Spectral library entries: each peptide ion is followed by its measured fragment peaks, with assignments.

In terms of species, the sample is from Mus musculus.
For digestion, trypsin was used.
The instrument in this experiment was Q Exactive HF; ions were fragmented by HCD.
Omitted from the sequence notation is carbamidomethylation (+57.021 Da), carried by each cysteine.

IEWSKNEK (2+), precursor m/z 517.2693
72.08(1077)
84.04(295) [E-H2O immonium]
84.08(1429) [K-NH3 immonium]
86.10(9999) [L/I immonium]
86.10(315)
87.94(270)
102.06(560) [E immonium]
110.07(590)
129.10(2878) [y1-H2O]
130.07(366)
130.09(791) [y1-NH3]
143.12(673)
146.05(210)
147.11(1196) [y1]
158.09(244)
159.09(2915) [W immonium]
171.11(642)
173.09(428)
175.12(942)
197.13(402)
201.12(593)
211.65(603)
215.14(7294) [a2]
216.14(704)
239.11(247)
240.13(315)
243.13(4514) [b2]
258.14(285) [y2-H2O]
272.17(2646)
286.14(399)
298.12(327)
303.21(307)
303.95(422)
330.18(248) [internal-SKN]
354.14(245)
362.13(287)
378.69(263)
387.20(285) [y6-H2O 2+]
387.69(731) [y6-NH3 2+]
390.20(1451) [y3]
396.21(2191) [y6 2+]
402.21(355) [internal-WSK]
442.72(292)
451.72(2863) [y7-H2O 2+]
460.73(1235) [y7 2+]
464.26(246)
495.29(312)
499.25(335)
501.26(309) [y4-NH3]
508.26(300) [prec-H2O 2+]
605.32(2783) [y5]
635.30(331)
644.34(221) [b5]
645.30(599)
744.32(332)
748.38(323)
756.36(239)
762.34(454)
773.41(230)
774.37(352) [y6-NH3]
791.40(6088) [y6]
863.41(439)
902.44(423) [y7-H2O]
920.44(1279) [y7]
Confidence: confident